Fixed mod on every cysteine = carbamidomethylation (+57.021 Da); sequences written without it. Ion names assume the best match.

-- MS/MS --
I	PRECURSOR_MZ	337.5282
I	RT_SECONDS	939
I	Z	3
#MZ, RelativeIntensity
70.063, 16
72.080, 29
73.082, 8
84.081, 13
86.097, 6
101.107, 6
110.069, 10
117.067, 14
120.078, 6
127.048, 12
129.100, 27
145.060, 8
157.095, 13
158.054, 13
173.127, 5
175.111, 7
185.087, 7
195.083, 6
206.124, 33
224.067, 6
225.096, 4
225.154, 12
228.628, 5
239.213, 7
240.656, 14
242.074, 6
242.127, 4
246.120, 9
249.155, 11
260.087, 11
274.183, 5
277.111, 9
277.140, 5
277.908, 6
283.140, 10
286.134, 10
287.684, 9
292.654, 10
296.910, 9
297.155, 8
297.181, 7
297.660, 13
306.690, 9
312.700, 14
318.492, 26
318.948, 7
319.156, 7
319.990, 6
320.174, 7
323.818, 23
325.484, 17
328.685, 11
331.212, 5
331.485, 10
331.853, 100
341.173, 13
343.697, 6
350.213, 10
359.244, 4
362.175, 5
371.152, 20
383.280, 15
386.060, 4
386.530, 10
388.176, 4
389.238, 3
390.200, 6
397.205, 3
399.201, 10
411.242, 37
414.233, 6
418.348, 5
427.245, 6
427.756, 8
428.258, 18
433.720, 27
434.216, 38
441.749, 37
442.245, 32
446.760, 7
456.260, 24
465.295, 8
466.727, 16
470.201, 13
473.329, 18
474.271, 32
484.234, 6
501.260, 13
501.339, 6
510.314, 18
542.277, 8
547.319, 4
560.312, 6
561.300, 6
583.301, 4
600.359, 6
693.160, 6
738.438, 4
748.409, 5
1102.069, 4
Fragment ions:
274.18	y2
411.24	y3
206.12	y3²⁺
510.31	y4
738.44	y6
441.75	y8²⁺
388.18	b4
501.26	b5
371.15	b4-NH3
484.23	b5-NH3
242.13	b5-H2O²⁺
583.30	b6-NH3
101.11	a1
331.85	precursor-NH3³⁺
242.07	internal GSD-H2O
260.09	internal GSD
350.21	internal LVH
72.08	V immonium
84.08	K-NH3 immonium
86.10	L/I immonium
110.07	H immonium
Possible peptides:
1) KGSDLVHVR	0.99
Molecular formula: C43H75N15O13 | Monoisotopic mass: 1009.5669 Da | Mass error: -4.1 ppm | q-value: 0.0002 | Source protein: Pyruvate kinase (L484_023055, W9RLI9) | Neutral mass: 1009.563 Da | Order not fixed by the main ion series: G2-S3, V8-R9

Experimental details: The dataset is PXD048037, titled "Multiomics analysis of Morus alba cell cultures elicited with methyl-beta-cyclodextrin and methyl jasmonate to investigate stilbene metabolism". Biological source: Morus alba. The sample: material: suspension culture cells; extract: total protein, phenol extraction, tryptic digest. The enzyme used for digestion was trypsin. The mass spectrometer used was 6550 iFunnel Q-TOF LC/MS, with CID as the fragmentation method.